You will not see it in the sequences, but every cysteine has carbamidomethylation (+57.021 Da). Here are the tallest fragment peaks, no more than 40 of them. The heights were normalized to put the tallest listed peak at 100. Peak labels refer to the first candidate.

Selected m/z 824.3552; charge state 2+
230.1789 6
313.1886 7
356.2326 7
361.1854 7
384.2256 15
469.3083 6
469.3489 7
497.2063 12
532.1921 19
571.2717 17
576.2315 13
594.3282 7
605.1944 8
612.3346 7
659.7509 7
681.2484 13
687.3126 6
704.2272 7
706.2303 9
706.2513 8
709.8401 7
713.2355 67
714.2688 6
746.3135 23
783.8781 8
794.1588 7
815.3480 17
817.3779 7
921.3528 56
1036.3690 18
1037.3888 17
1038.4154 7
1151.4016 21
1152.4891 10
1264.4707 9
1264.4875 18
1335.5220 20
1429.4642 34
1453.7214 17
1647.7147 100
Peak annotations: 532.1921 -> y3 | 921.3528 -> y6 | 1036.3690 -> y7 | 1151.4016 -> y8 | 1264.4875 -> y9 | 1335.5220 -> y10 | 746.3135 -> y12^2+ | 313.1886 -> b4 | 384.2256 -> b5 | 612.3346 -> b7 | 659.7509 -> y10-NH3^2+ | 594.3282 -> b7-H2O | 815.3480 -> p-H2O^2+ | 1647.7147 -> p
Best match: GVGVALDDPYENY(+79.97)R
Confidence in the match: 0.95
Next best: -
PTMs: phosphorylation on Y13 | Elemental formula: C69H103N18O27P | Matched intensity: 51% | Bond coverage: 7 of 13 | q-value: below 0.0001 | Protein: Calcium homeostasis endoplasmic reticulum protein (CHERP, Q8IWX8) | Protein positions: 885-898 | Organism: Homo sapiens | Precursor neutral mass: 1646.696 Da

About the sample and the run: Derived from Homo sapiens. Recorded for this sample: strain: HEK293T; material: cell lysate; extract: TiO2 phosphopeptide enrichment. Proteolysis was carried out with trypsin.